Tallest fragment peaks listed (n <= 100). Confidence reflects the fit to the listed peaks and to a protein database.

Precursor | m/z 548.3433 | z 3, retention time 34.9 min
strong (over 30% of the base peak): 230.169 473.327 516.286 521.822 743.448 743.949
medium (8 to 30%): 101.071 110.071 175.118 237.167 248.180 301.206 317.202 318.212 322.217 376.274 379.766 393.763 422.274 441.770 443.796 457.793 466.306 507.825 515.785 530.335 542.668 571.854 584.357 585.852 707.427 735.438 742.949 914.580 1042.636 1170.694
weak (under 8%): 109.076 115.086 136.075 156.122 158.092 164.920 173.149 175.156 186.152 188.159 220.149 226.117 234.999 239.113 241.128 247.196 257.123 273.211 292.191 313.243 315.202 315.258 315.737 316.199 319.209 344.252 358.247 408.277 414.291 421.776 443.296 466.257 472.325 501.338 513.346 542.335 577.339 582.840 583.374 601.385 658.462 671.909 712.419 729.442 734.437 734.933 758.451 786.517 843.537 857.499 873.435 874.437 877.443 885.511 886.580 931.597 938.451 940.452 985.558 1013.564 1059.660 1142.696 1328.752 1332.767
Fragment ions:
ion	m/z
y1 +K(+229.16)	376.27
y2 +P	473.33
y2++	237.17
y3 +Q	601.39
y4 +Q	729.44
y6 +GA	857.50
y8 +GA	985.56
y9++ +K(+229.16)	671.91
b1 +(+229.16)-A	301.21
b2 +K(+229.16)	658.46
b3++ +G	358.25
b4 +A	786.52
b4++	393.76
b5 +G	843.54
b5++	422.27
b6 +A	914.58
b6++	457.79
b7 +Q	1042.64
b7++	521.82
b8 +Q	1170.69
b8++	585.85
y3-H2O	583.37
y3-NH3	584.36
y4-NH3	712.42
b8-NH3++	577.34
a1	273.21
a6	886.58
a8	1142.70
precursor-H2O+++	542.34
precursor-NH3+++	542.67
int GAQ	257.12
immonium Q	101.07
cleaved tag	230.17
First choice: (+229.16)-AK(+229.16)GAGAQQPK(+229.16)
Certainty: 99%
Other contenders: -
Formula: C64[13C]12H130N17[15N]3O19
Mass error: -3.3 ppm
Matched intensity: 49%
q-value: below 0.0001
Protein's organism: Mus musculus
Order not fixed by the main ion series: none

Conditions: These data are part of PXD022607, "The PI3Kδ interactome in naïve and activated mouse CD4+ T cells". Taxonomy: Mus musculus. The sample: material: CD4+ T cell blasts; extract: streptavidin affinity purification; mixed: p110δ-AviTag vs control pull-down, unstimulated vs TCR-stimulated. Proteolytic enzyme: trypsin. The peptide ions were fragmented by HCD; the mass spectrometer was Q Exactive Plus.